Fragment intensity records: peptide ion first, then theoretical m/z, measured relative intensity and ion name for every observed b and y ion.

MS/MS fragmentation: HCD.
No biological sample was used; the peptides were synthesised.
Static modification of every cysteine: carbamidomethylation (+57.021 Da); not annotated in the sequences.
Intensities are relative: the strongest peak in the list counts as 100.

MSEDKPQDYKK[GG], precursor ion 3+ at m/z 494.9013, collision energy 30
219.0798 6 b2
261.1557 16 y1
389.2507 5 y2
446.7298 4 y6(2+)
510.7773 11 y7(2+)
552.3140 10 y3
568.2908 15 y8(2+)
632.8120 16 y9(2+)
667.3409 8 y4
676.3281 100 y10(2+)
892.4523 42 y6

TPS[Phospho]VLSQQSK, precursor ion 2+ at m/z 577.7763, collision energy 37
147.1128 65 y1
199.1077 66 b2
234.1448 26 y2
345.6927 7 y6(2+)
362.2034 22 y3
490.2620 11 y4
527.2524 7 y9(2+)
577.2940 100 y5
690.3781 54 y6
789.4465 19 y7

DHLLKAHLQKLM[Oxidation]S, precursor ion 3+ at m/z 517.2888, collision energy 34
106.0499 16 y1
240.1343 4 b4(2+)
253.0931 100 b2
366.1772 30 b3
368.2071 2 y6(2+)
408.2298 8 b7(2+)
436.7366 8 y7(2+)
464.7718 6 b8(2+)
472.2551 5 y8(2+)
494.2643 6 y4
528.8011 3 b9(2+)
536.3026 10 y9(2+)
592.8486 24 b10(2+)
622.3229 8 y5
649.3867 25 y11(2+)
735.4069 10 y6
872.4658 4 y7
943.5030 4 y8

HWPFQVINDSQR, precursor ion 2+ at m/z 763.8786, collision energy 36
175.1190 14 y1
324.1455 56 b2
390.2096 28 y3
505.2365 2 y4
619.2794 6 y5
732.3635 10 y6
831.4319 9 y7
908.4777 1 b7
959.4905 7 y8
1106.5588 8 y9
1203.6117 100 y10

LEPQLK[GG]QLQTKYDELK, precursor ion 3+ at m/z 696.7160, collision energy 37
147.1128 100 y1
243.1339 59 b2
260.1969 60 y2
389.2395 26 y3
504.2664 30 y4
581.3293 42 b5
667.3297 65 y5
754.4094 27 y11(2+)
795.4247 39 y6
810.9514 25 y12(2+)
896.4724 57 y7
923.5071 27 y14(2+)
1024.5310 35 y8
1137.6150 40 y9
1265.6736 18 y10
1507.8115 13 y11

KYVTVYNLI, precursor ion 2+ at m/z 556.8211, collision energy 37
132.1019 90 y1
245.1860 33 y2
292.1656 11 b2
391.2340 36 b3
492.2816 26 b4
591.3501 100 b5
754.4134 41 b6
868.4564 56 b7